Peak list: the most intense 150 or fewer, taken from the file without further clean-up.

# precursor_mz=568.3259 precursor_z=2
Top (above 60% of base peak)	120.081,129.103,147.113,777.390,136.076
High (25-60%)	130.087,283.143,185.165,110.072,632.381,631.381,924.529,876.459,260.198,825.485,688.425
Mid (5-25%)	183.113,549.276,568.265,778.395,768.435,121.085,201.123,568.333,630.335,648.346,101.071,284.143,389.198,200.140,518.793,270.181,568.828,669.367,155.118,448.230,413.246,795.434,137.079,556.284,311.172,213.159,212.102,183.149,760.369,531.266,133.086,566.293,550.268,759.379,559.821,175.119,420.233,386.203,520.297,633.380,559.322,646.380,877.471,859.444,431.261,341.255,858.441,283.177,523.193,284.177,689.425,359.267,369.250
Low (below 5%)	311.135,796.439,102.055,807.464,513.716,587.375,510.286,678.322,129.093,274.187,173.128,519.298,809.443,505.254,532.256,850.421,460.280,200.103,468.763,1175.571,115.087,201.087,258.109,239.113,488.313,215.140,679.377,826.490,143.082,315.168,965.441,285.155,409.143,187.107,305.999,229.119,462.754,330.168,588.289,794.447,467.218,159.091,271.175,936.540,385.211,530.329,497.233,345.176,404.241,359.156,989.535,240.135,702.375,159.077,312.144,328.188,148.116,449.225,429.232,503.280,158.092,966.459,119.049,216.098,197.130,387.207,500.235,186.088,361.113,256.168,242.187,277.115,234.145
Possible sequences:
* (+26)-VGQHTVEVLK (prob. 70%)
Assignments:
ion	m/z
y1-H2O	129.103
y1	147.113
b7	777.390
y1-NH3	130.087
internal VL-CO	185.165
imm(H)	110.072
b8	876.459
y2	260.198
y7	825.485
y6	688.425
b2	183.113
b5	549.276
b7 M+1	778.395
internal TV	201.123
b6-H2O	630.335
b6	648.346
imm(Q)	101.071
b7^2	389.198
a2	155.118
b4	448.230
y7^2	413.246
b3	311.172
internal VL	213.159
b7-NH3	760.369
b5-H2O	531.266
b7-H2O	759.379
p-H2O^2 M+1	559.821
a4	420.233
p-H2O^2	559.322
b8-H2O M+1	859.444
y3-H2O	341.255
b8-H2O	858.441
a3	283.177
y6 M+1	689.425
y3	359.267
imm(E)	102.055
y5	587.375
internal TV-CO	173.128
b5-NH3	532.256
y8-NH3^2	468.763
internal HT	239.113
y4	488.313
y7 M+1	826.490
internal VE	229.119
internal TVE	330.168
y7-H2O^2	404.241
b9	989.535
internal VEV	328.188
y1 M+1	148.116
internal GQ-CO	158.092
internal GQ	186.088
y2-H2O	242.187

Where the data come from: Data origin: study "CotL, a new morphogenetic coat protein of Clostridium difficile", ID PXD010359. In terms of species, the sample is from Clostridioides difficile 630. Sample conditions: strain: 630; material: spores; extract: total spore proteins, urea 8 M. The protease used was trypsin. Fragment spectra were generated by HCD and measured on Q Exactive HF.